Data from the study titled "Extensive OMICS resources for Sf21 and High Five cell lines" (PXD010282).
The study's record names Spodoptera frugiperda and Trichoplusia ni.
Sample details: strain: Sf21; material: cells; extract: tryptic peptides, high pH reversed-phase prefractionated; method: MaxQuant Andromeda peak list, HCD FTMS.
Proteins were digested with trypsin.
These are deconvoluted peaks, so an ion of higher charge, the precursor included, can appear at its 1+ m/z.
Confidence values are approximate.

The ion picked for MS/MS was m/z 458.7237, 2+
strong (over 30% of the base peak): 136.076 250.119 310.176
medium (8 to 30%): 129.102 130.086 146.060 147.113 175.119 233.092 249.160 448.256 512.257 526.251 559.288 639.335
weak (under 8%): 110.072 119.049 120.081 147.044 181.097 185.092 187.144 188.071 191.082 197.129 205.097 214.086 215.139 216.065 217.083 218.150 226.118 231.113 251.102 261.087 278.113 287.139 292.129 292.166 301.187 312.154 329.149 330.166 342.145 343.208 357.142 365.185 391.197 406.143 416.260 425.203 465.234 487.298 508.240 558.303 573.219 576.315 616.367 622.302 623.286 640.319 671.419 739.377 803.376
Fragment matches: 129.102 y1-H2O, 130.086 y1-NH3, 136.076 immonium Y, 147.113 y1, 187.144 internal IT-CO, 197.129 internal IT-H2O, 215.139 internal IT, 217.083 internal TD, 250.119 a2, 261.087 b2-NH3, 278.113 b2, 292.166 y2-H2O, 310.176 y2, 312.154 internal ITD-H2O, 330.166 internal ITD, 391.197 b3, 425.203 y3, 508.240 y4-H2O, 526.251 y4, 622.302 y5-NH3, 639.335 y5
Potential peptides:
#1 NYITDYK (98%)
PTMs: none
Formula: C42H61N9O14
Calculated mass: 915.4338 Da
Mass error: -1.0 ppm
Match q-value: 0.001
Neutral mass: 915.433 Da
Order taken from the database: N1-Y2